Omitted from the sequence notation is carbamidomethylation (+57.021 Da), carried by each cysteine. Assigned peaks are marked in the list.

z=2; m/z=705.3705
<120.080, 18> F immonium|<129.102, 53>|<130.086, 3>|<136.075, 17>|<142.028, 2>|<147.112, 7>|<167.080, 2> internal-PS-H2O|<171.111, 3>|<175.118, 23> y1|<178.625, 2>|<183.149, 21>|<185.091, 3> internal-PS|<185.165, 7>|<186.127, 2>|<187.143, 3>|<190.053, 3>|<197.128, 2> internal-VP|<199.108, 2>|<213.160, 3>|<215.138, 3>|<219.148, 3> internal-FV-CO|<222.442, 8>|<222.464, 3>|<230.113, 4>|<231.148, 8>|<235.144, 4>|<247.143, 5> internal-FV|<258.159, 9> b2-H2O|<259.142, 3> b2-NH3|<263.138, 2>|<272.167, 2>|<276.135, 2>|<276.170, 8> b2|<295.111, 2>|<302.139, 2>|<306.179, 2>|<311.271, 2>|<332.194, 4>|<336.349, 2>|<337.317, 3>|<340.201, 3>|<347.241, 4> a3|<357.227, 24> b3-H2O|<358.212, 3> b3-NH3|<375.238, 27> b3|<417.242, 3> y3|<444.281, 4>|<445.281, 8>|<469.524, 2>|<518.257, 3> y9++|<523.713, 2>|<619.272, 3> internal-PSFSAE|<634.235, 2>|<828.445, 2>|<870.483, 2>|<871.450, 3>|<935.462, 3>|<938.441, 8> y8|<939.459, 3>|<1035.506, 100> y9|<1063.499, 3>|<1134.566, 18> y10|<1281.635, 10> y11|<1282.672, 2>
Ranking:
1. KFVPSFSAEIER - 99%
Theoretical neutral mass: 1408.7351 Da; Bonds covered: 6 of 11; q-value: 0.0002; Protein's organism: Mus musculus; Order not shown by the fragments: S5-E9, I10-E11

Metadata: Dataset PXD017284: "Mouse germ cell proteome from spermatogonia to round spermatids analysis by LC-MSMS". The sample material stems from Mus musculus. Experimental condition: material: male germ cells; fraction: fraction 3. Protein digestion was performed with trypsin. Spectra from Q Exactive HF, fragmentation method HCD.